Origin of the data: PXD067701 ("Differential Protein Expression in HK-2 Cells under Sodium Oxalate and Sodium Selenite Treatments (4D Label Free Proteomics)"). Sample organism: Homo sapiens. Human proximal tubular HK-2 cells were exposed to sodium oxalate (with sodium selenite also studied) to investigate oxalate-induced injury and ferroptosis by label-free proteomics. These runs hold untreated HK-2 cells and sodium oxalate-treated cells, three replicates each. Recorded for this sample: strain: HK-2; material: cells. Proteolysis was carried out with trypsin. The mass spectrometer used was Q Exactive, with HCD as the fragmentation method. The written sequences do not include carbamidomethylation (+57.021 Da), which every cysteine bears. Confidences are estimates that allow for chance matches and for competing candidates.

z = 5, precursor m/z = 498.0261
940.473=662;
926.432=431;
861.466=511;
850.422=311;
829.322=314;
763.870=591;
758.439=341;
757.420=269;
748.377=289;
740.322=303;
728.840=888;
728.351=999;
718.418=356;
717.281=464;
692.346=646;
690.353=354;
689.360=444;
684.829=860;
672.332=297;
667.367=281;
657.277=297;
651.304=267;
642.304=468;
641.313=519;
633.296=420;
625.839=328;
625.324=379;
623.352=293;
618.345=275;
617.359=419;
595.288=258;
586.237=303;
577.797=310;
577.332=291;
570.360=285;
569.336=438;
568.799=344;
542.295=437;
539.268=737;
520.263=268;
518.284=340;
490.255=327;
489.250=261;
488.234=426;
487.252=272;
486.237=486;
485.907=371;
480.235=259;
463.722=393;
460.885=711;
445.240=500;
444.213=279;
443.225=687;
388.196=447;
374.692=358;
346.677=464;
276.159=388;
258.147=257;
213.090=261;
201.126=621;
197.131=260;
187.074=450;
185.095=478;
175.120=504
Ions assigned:
- y1 +R, 175.120
- y3 +HM, 443.225
- y4 +V, 542.295
- y5 +F, 689.360
- y8 +GGH, 940.473
- y9++ +H, 539.268
- y11++ +GF, 641.313
- y12++ +S, 684.829
- y13++ +S, 728.351
- y13+++, 485.907
- y14++ +A, 763.870
- b8, 717.281
- y5-NH3, 672.332
Assignment: MGGHGYGGAGDASSGFHGGHFVHMR
P(correct): 90%
Modifications: none | Molecular formula: C106H148N36O31S2 | Share of listed intensity explained: 28% | Bond coverage: 11 of 24 | Protein: Heterogeneous nuclear ribonucleoprotein H3 (HNRNPH3, P31942) | Position in protein: 176-200 | Taxon: Homo sapiens | Precursor neutral mass: 2485.094 Da | Specificity: one end was not made by the enzyme